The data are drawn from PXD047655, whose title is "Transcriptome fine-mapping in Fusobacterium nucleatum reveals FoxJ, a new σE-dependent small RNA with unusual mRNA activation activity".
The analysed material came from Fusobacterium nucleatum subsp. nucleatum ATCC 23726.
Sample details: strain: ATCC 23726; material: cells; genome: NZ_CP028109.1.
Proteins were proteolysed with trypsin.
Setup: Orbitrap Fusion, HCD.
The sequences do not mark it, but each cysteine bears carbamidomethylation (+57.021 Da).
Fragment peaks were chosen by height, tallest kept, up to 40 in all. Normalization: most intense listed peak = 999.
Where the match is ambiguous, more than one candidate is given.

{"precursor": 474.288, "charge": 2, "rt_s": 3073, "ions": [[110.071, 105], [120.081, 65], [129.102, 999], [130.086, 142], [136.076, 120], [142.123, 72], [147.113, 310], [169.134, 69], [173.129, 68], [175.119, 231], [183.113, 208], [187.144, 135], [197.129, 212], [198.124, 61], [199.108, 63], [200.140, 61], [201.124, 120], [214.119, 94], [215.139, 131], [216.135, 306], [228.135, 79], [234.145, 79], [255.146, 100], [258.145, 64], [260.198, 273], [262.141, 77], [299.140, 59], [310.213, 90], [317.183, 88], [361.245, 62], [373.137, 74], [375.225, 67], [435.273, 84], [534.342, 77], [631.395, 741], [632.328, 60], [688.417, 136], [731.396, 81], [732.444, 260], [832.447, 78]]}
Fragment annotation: immonium F 120.081, y1 175.119, b2-H2O 198.124, b2-NH3 199.108, b2 216.135, internal-PVI 310.213, b3 317.183, y3 435.273, y4 534.342, y5 631.395, y6 732.444
Interpretation: SKTPVIFR
Confidence in the match: very high
Alternative assignments: nothing close
Mods: none
Monoisotopic mass: 946.5600 Da
Intensity explained: 33%
Cleavages seen: 5 of 7
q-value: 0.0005
Neutral mass: 946.561 Da
Stretches of unproven order: S1-K2, I6-F7